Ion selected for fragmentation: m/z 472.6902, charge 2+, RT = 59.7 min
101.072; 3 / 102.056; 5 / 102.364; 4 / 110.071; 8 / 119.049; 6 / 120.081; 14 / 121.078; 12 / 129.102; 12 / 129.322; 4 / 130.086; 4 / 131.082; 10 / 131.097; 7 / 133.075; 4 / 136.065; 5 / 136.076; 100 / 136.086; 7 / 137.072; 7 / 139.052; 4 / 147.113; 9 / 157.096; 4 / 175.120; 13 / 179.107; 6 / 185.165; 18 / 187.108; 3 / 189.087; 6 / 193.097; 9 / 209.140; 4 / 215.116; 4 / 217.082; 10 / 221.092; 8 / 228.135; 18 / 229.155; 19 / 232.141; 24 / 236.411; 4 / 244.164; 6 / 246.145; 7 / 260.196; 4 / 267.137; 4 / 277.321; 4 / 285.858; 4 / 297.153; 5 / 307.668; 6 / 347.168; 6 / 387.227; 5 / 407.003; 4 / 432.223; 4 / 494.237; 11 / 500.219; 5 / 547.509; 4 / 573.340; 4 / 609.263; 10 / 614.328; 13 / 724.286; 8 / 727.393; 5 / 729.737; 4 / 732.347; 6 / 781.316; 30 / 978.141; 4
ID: YGDDFDGR, 0.99
Mods: none; Calculated monoisotopic mass: 943.3672 Da; Error: -1.4 ppm; Share of listed intensity explained: 44%; Cleavages seen: 7 of 7; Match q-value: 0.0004; Organism: Physcomitrium patens; Precursor neutral mass: 943.366 Da; Order not shown by the fragments: none
Labelled peaks: 120.081 [F immonium], 136.076 [Y immonium], 175.120 [y1+], 193.097 [a2+], 215.116 [y2-NH3+], 221.092 [b2+], 232.141 [y2+], 347.168 [y3+], 494.237 [y4+], 609.263 [y5+], 724.286 [y6+], 781.316 [y7+]

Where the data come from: Organism(s): Physcomitrium patens. Recorded for this sample: material: protonema; treatment: high light; time: 1 h; mixed genotypes: wild type background (plastid roGFP2 sensor line) and gr1 knockout. The proteins underwent trypsin digestion. Instrument: Q Exactive; fragmentation: HCD.